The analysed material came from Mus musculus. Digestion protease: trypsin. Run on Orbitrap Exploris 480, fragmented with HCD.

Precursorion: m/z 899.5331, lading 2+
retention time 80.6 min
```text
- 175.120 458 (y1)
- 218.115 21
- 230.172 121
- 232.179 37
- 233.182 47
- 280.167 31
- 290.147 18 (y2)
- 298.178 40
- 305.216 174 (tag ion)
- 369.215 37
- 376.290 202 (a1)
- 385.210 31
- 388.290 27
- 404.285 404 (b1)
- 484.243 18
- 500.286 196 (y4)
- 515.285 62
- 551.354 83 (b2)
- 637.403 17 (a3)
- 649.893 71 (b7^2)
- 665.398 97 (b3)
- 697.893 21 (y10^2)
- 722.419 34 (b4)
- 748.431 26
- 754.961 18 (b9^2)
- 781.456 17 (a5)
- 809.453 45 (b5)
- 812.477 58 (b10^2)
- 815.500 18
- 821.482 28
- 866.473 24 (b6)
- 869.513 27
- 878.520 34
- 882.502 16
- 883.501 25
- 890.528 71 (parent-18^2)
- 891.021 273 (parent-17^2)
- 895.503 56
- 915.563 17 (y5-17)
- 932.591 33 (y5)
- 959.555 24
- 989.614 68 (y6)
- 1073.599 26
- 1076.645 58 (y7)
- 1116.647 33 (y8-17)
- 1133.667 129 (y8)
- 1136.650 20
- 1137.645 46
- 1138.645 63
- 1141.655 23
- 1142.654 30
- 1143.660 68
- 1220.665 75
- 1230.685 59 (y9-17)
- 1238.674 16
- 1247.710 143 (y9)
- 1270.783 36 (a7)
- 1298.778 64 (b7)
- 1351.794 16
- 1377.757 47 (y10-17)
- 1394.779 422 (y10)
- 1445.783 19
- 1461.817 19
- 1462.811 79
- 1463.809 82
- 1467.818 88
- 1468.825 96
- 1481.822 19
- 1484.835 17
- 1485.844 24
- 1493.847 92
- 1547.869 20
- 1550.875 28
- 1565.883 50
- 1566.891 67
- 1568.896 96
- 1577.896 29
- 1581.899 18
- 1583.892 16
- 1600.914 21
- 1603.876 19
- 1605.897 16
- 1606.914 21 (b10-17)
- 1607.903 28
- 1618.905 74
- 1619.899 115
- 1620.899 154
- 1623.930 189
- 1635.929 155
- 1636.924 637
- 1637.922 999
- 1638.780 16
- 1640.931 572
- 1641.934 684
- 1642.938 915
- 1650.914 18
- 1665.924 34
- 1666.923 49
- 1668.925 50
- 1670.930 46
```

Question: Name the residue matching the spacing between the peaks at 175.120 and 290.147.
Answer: Observed difference: 115.027. Matching residue: aspartate (D). Residue mass: 115.027.

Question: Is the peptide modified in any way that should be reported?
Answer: Yes, it is modified: a TMTpro tag on the N-terminus and a TMTpro tag on K7.

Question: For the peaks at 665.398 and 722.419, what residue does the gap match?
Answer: For a gap of 57.021, the match is glycine (G), with residue mass 57.021.

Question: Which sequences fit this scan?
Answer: (+304.21)-VFNGSGK(+304.21)PIDR (0.99)

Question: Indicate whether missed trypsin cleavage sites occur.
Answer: No missed cleavages.

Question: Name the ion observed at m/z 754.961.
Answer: Peak at m/z 754.961, assigned b9^2: the first 9 residues (VFNGSGKPI), charge 2+.